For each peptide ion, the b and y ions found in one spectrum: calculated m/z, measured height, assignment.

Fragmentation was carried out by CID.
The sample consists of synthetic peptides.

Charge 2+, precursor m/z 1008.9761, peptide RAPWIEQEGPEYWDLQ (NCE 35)
375.19	2	y3
511.28	5	b4
561.27	6	y4
624.36	13	b5
647.31	1	b11²⁺
724.33	4	y5
728.85	6	b12²⁺
753.40	16	b6
821.89	12	b13²⁺
853.37	2	y6
879.40	32	b14²⁺
881.46	14	b7
935.94	100	b15²⁺
950.43	10	y7
1067.53	13	b9
1136.49	6	y9
1264.55	7	y10
1293.62	16	b11
1393.59	7	y11
1456.69	21	b12
1506.67	3	y12
1642.76	13	b13
1757.79	7	b14
1789.81	6	y14
1870.88	3	b15

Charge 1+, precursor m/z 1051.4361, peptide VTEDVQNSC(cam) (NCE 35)
330.17	3	b3
380.12	6	y3
445.19	14	b4
508.18	60	y4
544.26	34	b5
607.25	18	y5
672.32	85	b6
722.28	18	y6
786.36	71	b7
851.32	16	y7
873.39	100	b8
952.37	4	y8

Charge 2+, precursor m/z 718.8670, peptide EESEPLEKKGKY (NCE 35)
259.09	3	b2
310.18	6	y2
346.12	2	b3
367.20	10	y3
475.17	4	b4
481.79	41	y8²⁺
495.29	12	y4
535.77	2	b9²⁺
546.31	3	y9²⁺
564.28	3	b10²⁺
572.22	2	b5
589.82	38	y10²⁺
623.39	25	y5
628.33	100	b11²⁺
654.35	13	y11²⁺
685.30	2	b6
752.43	8	y6
814.35	7	b7
865.51	4	y7
942.44	1	b8
962.57	66	y8
1070.54	9	b9
1091.61	3	y9
1127.56	3	b10
1178.64	6	y10

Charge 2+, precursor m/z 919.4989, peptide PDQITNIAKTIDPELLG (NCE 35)
341.15	4	b3
454.23	7	b4
528.30	33	y5
528.80	10	y10²⁺
555.28	9	b5
598.34	2	b11²⁺
642.36	2	y12²⁺
643.33	10	y6
655.85	2	b12²⁺
669.32	17	b6
704.38	1	b13²⁺
749.43	2	y14²⁺
756.41	4	y7
768.90	20	b14²⁺
782.40	30	b7
813.46	2	y15²⁺
825.44	100	b15²⁺
853.44	13	b8
857.46	12	y8
881.98	79	b16²⁺
981.54	25	b9
985.56	9	y9
1056.59	21	y10
1082.58	5	b10
1169.68	4	y11
1195.67	29	b11
1283.72	5	y12
1310.70	88	b12
1384.77	7	y13
1536.79	2	b14

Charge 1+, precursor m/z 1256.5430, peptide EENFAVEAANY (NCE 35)
373.14	2	b3
520.20	2	b4
567.24	8	y5
591.24	7	b5
666.31	10	y6
690.31	20	b6
737.35	5	y7
819.35	23	b7
884.41	4	y8
890.39	41	b8
961.43	100	b9
998.46	5	y9
1075.47	68	b10

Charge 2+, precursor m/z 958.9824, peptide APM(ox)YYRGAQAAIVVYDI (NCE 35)
410.19	12	y3
479.20	1	b4
509.26	11	y4
527.74	3	b9²⁺
563.26	16	b10²⁺
598.78	13	b11²⁺
608.33	17	y5
642.26	5	b5
655.32	48	b12²⁺
704.86	100	b13²⁺
719.89	10	y13²⁺
721.41	7	y6
754.39	71	b14²⁺
792.45	4	y7
798.36	8	b6
801.42	3	y14²⁺
835.92	31	b15²⁺
855.38	3	b7
863.49	5	y8
874.94	2	y15²⁺
893.44	75	b16²⁺
923.46	2	y16²⁺
926.42	5	b8
991.55	2	y9
1054.48	14	b9
1119.60	1	y11
1125.51	15	b10
1196.55	19	b11
1275.71	2	y12
1309.64	56	b12
1408.70	40	b13
1507.77	15	b14
1601.83	1	y14

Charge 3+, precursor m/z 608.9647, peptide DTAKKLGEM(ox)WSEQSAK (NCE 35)
217.08	3	b2
218.15	2	y2
288.12	1	b3
305.18	4	y3
416.21	5	b4
418.20	3	y7²⁺
422.23	3	b8²⁺
433.24	10	y4
491.72	6	y8²⁺
495.75	4	b9²⁺
544.31	16	b5
556.24	11	y9²⁺
562.28	15	y5
584.75	5	y10²⁺
588.79	100	b10²⁺
632.31	4	b11²⁺
641.29	4	y11²⁺
649.32	34	y6
657.39	4	b6
696.83	12	b12²⁺
705.34	30	y12²⁺
714.41	4	b7
760.86	7	b13²⁺
769.39	36	y13²⁺
804.37	3	b14²⁺
804.91	50	y14²⁺
835.39	30	y7
839.89	9	b15²⁺
843.46	5	b8
855.43	2	y15²⁺
982.43	5	y8
990.49	1	b9
1168.49	1	y10

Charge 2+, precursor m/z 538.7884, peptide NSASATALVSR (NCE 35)
175.12	5	y1
202.08	33	b2
262.15	31	y2
273.12	35	b3
323.70	3	y6²⁺
360.15	17	b4
361.22	38	y3
431.19	10	b5
438.25	4	y9²⁺
474.30	34	y4
481.77	5	y10²⁺
532.24	3	b6
545.34	26	y5
603.27	7	b7
646.39	56	y6
716.36	13	b8
717.43	44	y7
804.46	100	y8
815.43	18	b9
875.49	45	y9
902.46	6	b10